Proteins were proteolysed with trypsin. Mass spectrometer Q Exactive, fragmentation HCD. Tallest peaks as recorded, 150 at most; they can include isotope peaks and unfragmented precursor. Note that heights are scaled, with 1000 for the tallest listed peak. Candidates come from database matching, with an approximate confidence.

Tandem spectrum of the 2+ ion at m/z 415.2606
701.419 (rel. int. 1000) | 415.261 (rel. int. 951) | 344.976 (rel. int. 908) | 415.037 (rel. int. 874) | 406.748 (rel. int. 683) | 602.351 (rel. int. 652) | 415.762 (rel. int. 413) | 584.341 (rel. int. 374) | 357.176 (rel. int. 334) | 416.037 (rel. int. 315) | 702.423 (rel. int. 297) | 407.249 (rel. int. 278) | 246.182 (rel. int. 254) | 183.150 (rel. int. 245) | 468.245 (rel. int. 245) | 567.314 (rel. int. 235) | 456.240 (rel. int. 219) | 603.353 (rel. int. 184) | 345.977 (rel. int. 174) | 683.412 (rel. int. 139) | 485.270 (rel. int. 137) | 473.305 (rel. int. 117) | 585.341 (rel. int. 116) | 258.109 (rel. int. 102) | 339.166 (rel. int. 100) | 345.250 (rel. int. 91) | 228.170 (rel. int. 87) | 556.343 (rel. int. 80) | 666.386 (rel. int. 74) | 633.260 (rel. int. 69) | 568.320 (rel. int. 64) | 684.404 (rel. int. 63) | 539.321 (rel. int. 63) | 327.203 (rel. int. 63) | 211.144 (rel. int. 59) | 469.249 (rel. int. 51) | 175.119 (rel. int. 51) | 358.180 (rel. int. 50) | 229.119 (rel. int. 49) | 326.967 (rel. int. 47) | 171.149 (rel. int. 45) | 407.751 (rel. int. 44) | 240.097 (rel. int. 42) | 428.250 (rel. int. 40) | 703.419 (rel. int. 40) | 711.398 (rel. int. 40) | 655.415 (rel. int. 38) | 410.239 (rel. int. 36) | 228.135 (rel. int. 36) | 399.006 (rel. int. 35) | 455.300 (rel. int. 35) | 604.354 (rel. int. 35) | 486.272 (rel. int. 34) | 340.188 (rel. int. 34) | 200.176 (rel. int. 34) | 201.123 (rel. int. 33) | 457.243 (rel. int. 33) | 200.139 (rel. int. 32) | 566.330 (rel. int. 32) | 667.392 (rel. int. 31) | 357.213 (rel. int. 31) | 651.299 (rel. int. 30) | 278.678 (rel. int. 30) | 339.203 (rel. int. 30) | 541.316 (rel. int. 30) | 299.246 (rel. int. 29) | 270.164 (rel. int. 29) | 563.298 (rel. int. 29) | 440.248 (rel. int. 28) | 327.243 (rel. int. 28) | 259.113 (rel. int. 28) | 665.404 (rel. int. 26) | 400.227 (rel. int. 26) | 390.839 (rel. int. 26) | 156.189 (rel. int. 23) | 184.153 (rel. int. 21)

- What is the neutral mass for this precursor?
  828.507 Da, where the mass equals 2 times (m/z − 1.00728).

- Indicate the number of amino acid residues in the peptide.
  7 residues.

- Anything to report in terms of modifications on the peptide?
  None to report.

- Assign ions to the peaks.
  246.182	y2
345.250	y3
473.305	y4
602.351	y5
701.419	y6
228.170	b2
357.213	b3
485.270	b4
584.341	b5
683.412	b6
455.300	y4-H2O
211.144	b2-NH3
339.203	b3-H2O
340.188	b3-NH3
468.245	b4-NH3
566.330	b5-H2O
567.314	b5-NH3
665.404	b6-H2O
666.386	b6-NH3
200.176	a2
556.343	a5
655.415	a6
406.748	precursor-NH3 2+
415.261	precursor 2+
200.139	QV-CO internal
201.123	VE-CO internal
228.135	QV internal
229.119	VE internal
240.097	EQ-H2O internal
258.109	EQ internal
327.203	QVV internal
339.166	VEQ-H2O internal
357.176	VEQ internal
259.113	EQ internal M+1
358.180	VEQ internal M+1
407.249	precursor-NH3 2+ M+1
407.751	precursor-NH3 2+ M+2
415.762	precursor 2+ M+1
469.249	b4-NH3 M+1
486.272	b4 M+1
568.320	b5-NH3 M+1
585.341	b5 M+1
603.353	y5 M+1
604.354	y5 M+2
667.392	b6-NH3 M+1
702.423	y6 M+1

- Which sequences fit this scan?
  1. KVEQVVK - 0.99

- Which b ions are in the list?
  b2, b3, b4, b5 and b6.

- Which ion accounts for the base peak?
  Ion y6 is the peak at m/z 701.419: the last 6 residues (VEQVVK), charge 1+.

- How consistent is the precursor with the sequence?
  The deviation from the calculated m/z of 415.2607 is -0.3 ppm.